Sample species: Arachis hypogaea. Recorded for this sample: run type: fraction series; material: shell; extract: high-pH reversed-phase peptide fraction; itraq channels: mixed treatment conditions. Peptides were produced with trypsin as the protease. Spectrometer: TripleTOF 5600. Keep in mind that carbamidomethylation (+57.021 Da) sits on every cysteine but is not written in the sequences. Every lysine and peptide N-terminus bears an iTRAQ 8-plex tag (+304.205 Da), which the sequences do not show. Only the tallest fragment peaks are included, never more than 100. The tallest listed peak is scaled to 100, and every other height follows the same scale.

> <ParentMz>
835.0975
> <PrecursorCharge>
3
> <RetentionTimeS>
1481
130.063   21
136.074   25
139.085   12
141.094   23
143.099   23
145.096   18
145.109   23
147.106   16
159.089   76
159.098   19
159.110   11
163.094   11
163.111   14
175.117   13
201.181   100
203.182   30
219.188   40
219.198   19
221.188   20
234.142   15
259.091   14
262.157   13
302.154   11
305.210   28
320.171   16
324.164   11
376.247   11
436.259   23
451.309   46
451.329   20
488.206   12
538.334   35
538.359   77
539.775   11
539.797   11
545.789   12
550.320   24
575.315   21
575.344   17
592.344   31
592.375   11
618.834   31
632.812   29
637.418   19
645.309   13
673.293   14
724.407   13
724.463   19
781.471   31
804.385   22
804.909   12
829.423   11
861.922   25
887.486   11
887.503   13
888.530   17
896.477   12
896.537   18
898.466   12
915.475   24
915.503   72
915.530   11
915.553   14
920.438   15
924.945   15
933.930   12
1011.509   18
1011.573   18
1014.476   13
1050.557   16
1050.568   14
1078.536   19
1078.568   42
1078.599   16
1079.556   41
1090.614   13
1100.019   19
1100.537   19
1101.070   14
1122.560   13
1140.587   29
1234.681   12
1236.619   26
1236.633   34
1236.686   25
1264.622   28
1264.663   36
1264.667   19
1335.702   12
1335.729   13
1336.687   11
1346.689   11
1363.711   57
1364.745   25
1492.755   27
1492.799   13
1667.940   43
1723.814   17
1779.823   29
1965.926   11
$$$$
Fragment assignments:
- 451.31: y1
- 538.36: y2
- 637.42: y3
- 724.46: y4
- 781.47: y5
- 1011.51: y7
- 1140.59: y8
- 436.26: b1
- 592.34: b2
- 915.50: b5
- 1078.57: b6
- 539.80: b6^2
- 1264.66: b7
- 1363.71: b8
- 1492.76: b9
- 804.39: b10^2
- 861.92: b11^2
- 1779.82: b12
- 933.93: b13^2
- 1965.93: b14
- 1122.56: y8-H2O
- 898.47: b5-NH3
- 1346.69: b8-NH3
- 924.95: b13-H2O^2
- 887.50: a5
- 1050.57: a6
- 829.42: prec-NH3^3
- 673.29: int(PPEYW)
- 136.07: imm(Y)
- 159.09: imm(W)
- 305.21: cleaved tag
Possible sequences: {"MRPPEYWVEDDGSVSK": "very high"}
Modifications: only the fixed ones
Theoretical neutral mass: 2502.2674 Da
Explained intensity: 39%
Backbone bonds with an ion: 13 of 15
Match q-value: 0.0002
Precursor neutral mass: 2502.271 Da
Residues the ladder does not order: P3-E5